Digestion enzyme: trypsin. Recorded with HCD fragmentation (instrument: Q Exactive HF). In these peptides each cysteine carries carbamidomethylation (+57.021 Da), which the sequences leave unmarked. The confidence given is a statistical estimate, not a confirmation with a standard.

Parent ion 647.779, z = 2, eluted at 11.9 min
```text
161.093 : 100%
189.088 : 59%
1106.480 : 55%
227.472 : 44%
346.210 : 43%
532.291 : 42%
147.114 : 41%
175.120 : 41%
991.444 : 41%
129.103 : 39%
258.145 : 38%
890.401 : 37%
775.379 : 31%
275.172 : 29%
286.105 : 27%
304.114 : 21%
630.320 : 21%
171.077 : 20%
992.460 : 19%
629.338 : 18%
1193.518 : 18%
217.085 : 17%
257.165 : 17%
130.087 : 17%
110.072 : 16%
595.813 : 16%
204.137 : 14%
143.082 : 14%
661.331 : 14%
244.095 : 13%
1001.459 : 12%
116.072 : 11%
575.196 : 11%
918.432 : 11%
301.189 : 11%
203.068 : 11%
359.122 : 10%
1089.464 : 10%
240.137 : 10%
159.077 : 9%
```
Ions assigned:
147.114  y1 +K
275.172  y2 +Q
346.210  y3 +A
532.291  y4 +W
661.331  y5 +E
775.379  y6 +N
890.401  y7 +D
991.444  y8 +T
1106.480  y9 +D
1193.518  y10 +S
189.088  b2 +TS
304.114  b3 +D
129.103  y1-H2O
130.087  y1-NH3
258.145  y2-NH3
1089.464  y9-NH3
171.077  b2-H2O
286.105  b3-H2O
161.093  a2
203.068  internal-SD
217.085  internal-DT
244.095  internal-NE
359.122  internal-DNE
Rank 1: TSDTDNEWAQK
Confidence: confident
Also possible: n/a
PTMs: none
Formula: C53H79N15O23
Measured neutral mass: 1293.543 Da
Order not fixed by the main ion series: none